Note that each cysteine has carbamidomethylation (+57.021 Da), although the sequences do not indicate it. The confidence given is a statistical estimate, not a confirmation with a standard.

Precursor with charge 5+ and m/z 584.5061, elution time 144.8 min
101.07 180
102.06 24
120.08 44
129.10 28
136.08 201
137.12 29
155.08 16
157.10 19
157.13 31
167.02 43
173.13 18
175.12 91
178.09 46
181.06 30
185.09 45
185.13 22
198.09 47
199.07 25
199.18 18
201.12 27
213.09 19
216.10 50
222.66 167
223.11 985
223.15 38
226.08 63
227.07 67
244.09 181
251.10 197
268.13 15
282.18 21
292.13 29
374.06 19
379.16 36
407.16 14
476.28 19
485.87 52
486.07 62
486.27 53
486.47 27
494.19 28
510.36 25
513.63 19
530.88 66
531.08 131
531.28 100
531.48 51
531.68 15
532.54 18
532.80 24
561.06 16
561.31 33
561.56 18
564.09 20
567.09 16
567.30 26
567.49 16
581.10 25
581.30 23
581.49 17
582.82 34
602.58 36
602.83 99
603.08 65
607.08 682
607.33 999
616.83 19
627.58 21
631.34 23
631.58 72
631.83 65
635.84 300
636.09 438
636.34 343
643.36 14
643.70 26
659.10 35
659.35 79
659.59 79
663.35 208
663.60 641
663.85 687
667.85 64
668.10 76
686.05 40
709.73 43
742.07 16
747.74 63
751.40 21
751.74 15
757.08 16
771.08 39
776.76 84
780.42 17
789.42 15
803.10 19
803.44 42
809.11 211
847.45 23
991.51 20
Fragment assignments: 101.07 = imm(Q), 102.06 = imm(E), 120.08 = imm(F), 136.08 = imm(Y), 175.12 = y1, 222.66 = y3(2+), 223.11 = a2, 251.10 = b2, 379.16 = b3, 407.16 = internal YQD, 486.27 = internal ESIR, 494.19 = b4, 513.63 = y13(3+), 567.09 = y24(5+), 567.30 = y24(5+) isotope, 581.10 = prec-NH3(5+), 581.30 = prec-NH3(5+) isotope, 643.36 = y16(3+), 643.70 = y16(3+) isotope, 686.05 = y17(3+), 709.73 = y18(3+), 747.74 = y19(3+), 776.76 = y20(3+), 809.11 = y21(3+), 847.45 = y22(3+)
Best candidate: SYQDPSNAQFLESIRRGEVPAELRR - good
Precursor mass error: +5.0 ppm
Matched intensity: 28%
Backbone bonds with an ion: 12 of 24
Protein's organism: Homo sapiens
Neutral mass: 2917.494 Da
Order not shown by the fragments: F10-E12, S13-E22, L23-R24

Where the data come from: The sample was taken from Homo sapiens. Recorded for this sample: material: breast tumour tissue (FFPE) spiked with super-SILAC mix. Proteolysis was carried out with trypsin. Which fragmentation method? HCD.